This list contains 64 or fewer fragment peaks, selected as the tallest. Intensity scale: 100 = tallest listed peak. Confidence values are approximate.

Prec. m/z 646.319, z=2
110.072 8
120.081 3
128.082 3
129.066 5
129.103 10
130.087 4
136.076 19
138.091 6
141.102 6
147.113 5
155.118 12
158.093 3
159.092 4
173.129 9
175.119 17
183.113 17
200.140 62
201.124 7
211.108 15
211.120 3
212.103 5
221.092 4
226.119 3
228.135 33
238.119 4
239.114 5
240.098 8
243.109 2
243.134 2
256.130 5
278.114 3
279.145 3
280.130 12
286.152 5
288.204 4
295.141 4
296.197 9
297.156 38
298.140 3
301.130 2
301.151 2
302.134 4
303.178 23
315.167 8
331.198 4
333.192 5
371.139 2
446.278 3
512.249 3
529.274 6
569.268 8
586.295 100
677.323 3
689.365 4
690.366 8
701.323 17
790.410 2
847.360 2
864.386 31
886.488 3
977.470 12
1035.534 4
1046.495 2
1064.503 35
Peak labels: 175.12 is y(1); 303.18 is y(2); 529.27 is y(4); 586.30 is y(5); 701.32 is y(6); 864.39 is y(7); 977.47 is y(8); 1064.50 is y(9); 228.14 is b(2); 315.17 is b(3); 158.09 is y(1)-NH3; 286.15 is y(2)-NH3; 512.25 is y(4)-NH3; 569.27 is y(5)-NH3; 847.36 is y(7)-NH3; 1046.50 is y(9)-H2O; 211.11 is b(2)-NH3; 297.16 is b(3)-H2O; 298.14 is b(3)-NH3; 200.14 is a(2); 173.13 is int(LS-CO); 183.11 is int(LS-H2O); 201.12 is int(LS); 136.08 is imm Y
Sequences that fit:
  NLSIYDGPEQR 0.99
Modifications: none | Formula: C55H86N16O20 | Calculated monoisotopic mass: 1290.6204 Da | Bond coverage: 8 of 10 | Protein match: Electron transfer flavoprotein-ubiquinone oxidoreductase, mitochondrial (Etfdh, Q921G7) | Species: Mus musculus | Residues whose order the peaks leave open: N1-L2, P8-E9

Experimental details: Species of origin: Mus musculus. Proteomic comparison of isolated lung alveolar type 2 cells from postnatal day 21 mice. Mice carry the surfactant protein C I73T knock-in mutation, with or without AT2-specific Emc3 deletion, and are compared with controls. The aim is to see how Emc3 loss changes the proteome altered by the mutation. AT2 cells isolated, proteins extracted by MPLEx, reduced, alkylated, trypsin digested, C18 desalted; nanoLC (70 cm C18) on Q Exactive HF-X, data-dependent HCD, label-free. The peptides come from proteins digested with trypsin. Fragmentation | HCD.